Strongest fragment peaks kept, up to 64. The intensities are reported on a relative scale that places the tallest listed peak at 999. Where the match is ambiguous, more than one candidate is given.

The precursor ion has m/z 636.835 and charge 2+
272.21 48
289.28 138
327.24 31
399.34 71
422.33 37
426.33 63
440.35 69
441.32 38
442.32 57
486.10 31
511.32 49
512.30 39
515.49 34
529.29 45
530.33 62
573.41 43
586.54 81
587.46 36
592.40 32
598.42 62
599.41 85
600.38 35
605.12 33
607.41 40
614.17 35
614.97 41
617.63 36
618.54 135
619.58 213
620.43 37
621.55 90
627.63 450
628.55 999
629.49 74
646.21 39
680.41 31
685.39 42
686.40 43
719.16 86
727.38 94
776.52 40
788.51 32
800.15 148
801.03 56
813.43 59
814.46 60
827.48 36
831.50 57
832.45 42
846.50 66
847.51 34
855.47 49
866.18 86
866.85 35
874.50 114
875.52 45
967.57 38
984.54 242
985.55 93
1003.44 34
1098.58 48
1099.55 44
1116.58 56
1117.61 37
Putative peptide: RIESLQQENR 99%
Chemical formula: C51H89N19O19; Calculated mass: 1271.6582 Da; Matched intensity: 30%; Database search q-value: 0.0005
Interpreted peaks:
272.21 48 y2-NH3
289.28 138 y2
327.24 31 ?
399.34 71 b3
422.33 37 ?
426.33 63 ?
440.35 69 ?
441.32 38 ?
442.32 57 ?
486.10 31 ?
511.32 49 ?
512.30 39 ?
515.49 34 ?
529.29 45 y4-NH3
530.33 62 ?
573.41 43 ?
586.54 81 ?
587.46 36 ?
592.40 32 ?
598.42 62 ?
599.41 85 b5
600.38 35 b5+i
605.12 33 ?
607.41 40 ?
614.17 35 ?
614.97 41 ?
617.63 36 ?
618.54 135 ?
619.58 213 ?
620.43 37 ?
621.55 90 ?
627.63 450 p-H2O²⁺
628.55 999 ?
629.49 74 ?
646.21 39 ?
680.41 31 ?
685.39 42 ?
686.40 43 ?
719.16 86 ?
727.38 94 b6
776.52 40 ?
788.51 32 ?
800.15 148 ?
801.03 56 ?
813.43 59 ?
814.46 60 ?
827.48 36 ?
831.50 57 ?
832.45 42 ?
846.50 66 ?
847.51 34 ?
855.47 49 b7
866.18 86 ?
866.85 35 ?
874.50 114 y7
875.52 45 y7+i
967.57 38 b8-NH3
984.54 242 b8
985.55 93 ?
1003.44 34 y8
1098.58 48 ?
1099.55 44 ?
1116.58 56 y9
1117.61 37 y9+i

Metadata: Source organism: Magallana gigas. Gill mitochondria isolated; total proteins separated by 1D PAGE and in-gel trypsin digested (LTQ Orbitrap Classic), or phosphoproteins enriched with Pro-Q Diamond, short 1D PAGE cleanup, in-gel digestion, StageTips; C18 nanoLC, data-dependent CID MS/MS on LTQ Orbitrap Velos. Sample details: material: gill mitochondria; extract: phosphoprotein-enriched mitochondrial proteins. Digest: trypsin. Fragment masses are of low resolution, good to about 0.5 m/z.